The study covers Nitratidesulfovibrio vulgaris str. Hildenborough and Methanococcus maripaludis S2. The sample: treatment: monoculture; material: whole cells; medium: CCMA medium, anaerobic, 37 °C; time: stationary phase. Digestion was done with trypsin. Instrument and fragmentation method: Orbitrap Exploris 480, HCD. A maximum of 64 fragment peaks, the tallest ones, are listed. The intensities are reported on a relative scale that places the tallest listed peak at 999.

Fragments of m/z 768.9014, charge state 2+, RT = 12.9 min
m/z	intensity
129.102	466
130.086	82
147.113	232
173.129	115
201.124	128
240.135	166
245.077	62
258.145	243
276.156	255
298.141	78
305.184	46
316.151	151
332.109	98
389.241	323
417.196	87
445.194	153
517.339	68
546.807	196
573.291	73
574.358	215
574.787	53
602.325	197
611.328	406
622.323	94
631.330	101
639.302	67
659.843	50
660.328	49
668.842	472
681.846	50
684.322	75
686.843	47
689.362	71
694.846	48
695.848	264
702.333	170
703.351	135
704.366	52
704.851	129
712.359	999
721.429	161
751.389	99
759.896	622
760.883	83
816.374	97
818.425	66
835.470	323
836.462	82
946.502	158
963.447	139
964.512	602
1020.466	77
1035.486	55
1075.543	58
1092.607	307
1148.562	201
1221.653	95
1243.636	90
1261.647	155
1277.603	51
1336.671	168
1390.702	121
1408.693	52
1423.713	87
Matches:
  ISDEKENFGKLEK | 0.99
PTMs: none
Elemental formula: C67H109N17O24
Calculated mass: 1535.7831 Da
Error: +3.3 ppm
Bond coverage: 12 of 12
Organism: Methanococcus maripaludis
Observed mass: 1535.788 Da
Order not fixed by the main ion series: none
Peak annotations:
- y12++, 712.359
- p-H2O++, 759.896
- y8, 964.512
- y11++, 668.842
- y1-H2O, 129.102
- y10++, 611.328
- y7, 835.470
- y3, 389.241
- y9, 1092.607
- b12++, 695.848
- y2, 276.156
- y2-H2O, 258.145
- y1, 147.113
- y5, 574.358
- b10, 1148.562
- y10-H2O++, 602.325
- y9++, 546.807
- b6, 702.333
- y11, 1336.671
- y6, 721.429
- y8-H2O, 946.502
- b11, 1261.647
- b4, 445.194
- b3, 316.151
- b8, 963.447
- y12-H2O++, 703.351
- b2, 201.124
- b12, 1390.702
- a2, 173.129
- b11++, 631.330
- internal SDE, 332.109
- b7, 816.374
- y10, 1221.653
- b11-H2O++, 622.323
- b11-H2O, 1243.636
- y12, 1423.713
- a4, 417.196
- y1-NH3, 130.086
- b3-H2O, 298.141
- b9, 1020.466
- b6-H2O, 684.322
- b5, 573.291
- y4, 517.339
- internal DE, 245.077
- b10++, 574.787
- y11-H2O++, 659.843
- y11-NH3++, 660.328
- b12-H2O++, 686.843